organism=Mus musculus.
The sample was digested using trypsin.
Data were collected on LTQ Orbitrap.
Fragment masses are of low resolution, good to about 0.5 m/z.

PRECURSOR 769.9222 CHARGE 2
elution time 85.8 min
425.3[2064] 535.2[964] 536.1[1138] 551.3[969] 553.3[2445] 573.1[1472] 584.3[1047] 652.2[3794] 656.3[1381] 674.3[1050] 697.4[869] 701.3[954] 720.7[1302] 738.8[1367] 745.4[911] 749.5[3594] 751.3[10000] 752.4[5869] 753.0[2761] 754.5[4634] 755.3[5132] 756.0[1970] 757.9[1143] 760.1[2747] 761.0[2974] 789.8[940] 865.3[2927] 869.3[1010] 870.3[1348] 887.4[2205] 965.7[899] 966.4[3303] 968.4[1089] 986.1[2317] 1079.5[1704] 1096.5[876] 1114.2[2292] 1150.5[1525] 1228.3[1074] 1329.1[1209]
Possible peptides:
- GMLSALTNVVQNTGK[Label:13C(6)] - very high, 99%
Modifications: a heavy SILAC label on K15
Molecular formula: C58[13C]6H113N19O22S
Calculated monoisotopic mass: 1537.8230 Da
Precursor error: +4.5 ppm
Bond coverage: 9 of 14
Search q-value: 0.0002
Protein: Protein Noxp20 (Fam114a1, Q9D281)
Position in protein: 208-222
Matched peaks:
- y7, 751.3
- y7 isotope, 752.4
- y6, 652.2
- y9, 966.4
- precursor-H2O 2+, 761.0
- y8, 865.3
- y5, 553.3
- b11, 1114.2
- b9, 887.4
- y4, 425.3
- y10, 1079.5
- y11, 1150.5
- b6, 573.1
- b7-H2O, 656.3
- b9-NH3, 870.3
- y5-NH3, 536.1
- b10-H2O, 968.4
- b12, 1228.3
- b7, 674.3
- b9-H2O, 869.3
- b11-H2O, 1096.5